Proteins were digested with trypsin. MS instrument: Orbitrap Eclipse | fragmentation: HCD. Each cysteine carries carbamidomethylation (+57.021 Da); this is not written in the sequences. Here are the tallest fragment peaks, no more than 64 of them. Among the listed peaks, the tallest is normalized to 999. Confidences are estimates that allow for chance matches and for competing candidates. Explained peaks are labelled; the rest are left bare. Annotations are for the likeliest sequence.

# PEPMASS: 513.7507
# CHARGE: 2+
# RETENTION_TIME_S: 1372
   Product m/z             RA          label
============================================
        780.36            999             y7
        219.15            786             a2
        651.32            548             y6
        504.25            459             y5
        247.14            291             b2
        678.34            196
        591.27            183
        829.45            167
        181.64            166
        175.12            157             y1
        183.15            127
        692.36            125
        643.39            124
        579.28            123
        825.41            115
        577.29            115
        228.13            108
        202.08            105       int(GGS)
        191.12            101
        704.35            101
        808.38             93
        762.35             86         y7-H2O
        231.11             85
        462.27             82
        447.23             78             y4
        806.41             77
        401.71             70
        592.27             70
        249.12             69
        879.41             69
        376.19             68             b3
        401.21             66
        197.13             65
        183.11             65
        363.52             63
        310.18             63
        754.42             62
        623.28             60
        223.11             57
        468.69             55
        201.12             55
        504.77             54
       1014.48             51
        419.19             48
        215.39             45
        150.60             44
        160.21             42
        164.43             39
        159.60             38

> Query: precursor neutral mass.
M = (m/z − 1.00728) × 2 = 1025.487 Da.

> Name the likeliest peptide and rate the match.
FVEFGGSQR
Match probability: 0.99

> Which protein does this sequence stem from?
Translation initiation factor eIF2B subunit beta (GCD7, P32502), residues 312 to 320.

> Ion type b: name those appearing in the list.
b2 and b3.